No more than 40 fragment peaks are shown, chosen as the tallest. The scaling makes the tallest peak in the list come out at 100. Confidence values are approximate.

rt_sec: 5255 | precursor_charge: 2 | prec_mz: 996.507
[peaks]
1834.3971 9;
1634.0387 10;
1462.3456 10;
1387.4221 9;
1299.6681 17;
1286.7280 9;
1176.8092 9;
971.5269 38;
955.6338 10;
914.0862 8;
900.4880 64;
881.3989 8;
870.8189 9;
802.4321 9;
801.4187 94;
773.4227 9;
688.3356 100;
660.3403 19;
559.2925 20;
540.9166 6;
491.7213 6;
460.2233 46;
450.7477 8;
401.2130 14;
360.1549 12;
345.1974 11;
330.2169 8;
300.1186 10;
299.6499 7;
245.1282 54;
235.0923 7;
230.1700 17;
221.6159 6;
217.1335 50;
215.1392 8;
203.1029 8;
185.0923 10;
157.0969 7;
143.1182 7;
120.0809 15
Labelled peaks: 235.0923: y2 +TD; 345.1974: b1 +[TMT6plex]-D; 460.2233: b2 +D; 559.2925: b3 +V; 688.3356: b4 +E; 801.4187: b5 +L; 900.4880: b6 +V; 971.5269: b7 +A; 1299.6681: b10 +VND; 660.3403: a4; 773.4227: a5; 185.0923: int(TT-H2O); 203.1029: int(TT); 215.1392: int(IT); 217.1335: int(PF-CO); 245.1282: int(PF); 360.1549: int(DPF); 120.0809: imm. F; 230.1700: intact tag
Putative peptide: [TMT6plex]-DDVELVAVNDPFITTD (confidence 0.99)
PTMs: a TMT 6/10/11-plex tag on the N-terminus
Monoisotopic mass: 1990.9938 Da
Share of listed intensity explained: 77%
Backbone bonds with an ion: 9 of 15
Peptide ends: one end was not made by the enzyme
Order taken from the database: V8-D10, P11-T14, T15-D16

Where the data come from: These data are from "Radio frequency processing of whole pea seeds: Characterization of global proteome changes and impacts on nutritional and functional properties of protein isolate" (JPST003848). Material from Lathyrus oleraceus subsp. oleraceus was analysed. Sample conditions: material: seed protein isolate. Cleavage enzyme: trypsin. Fragmentation was carried out by HCD, with Q Exactive as the instrument.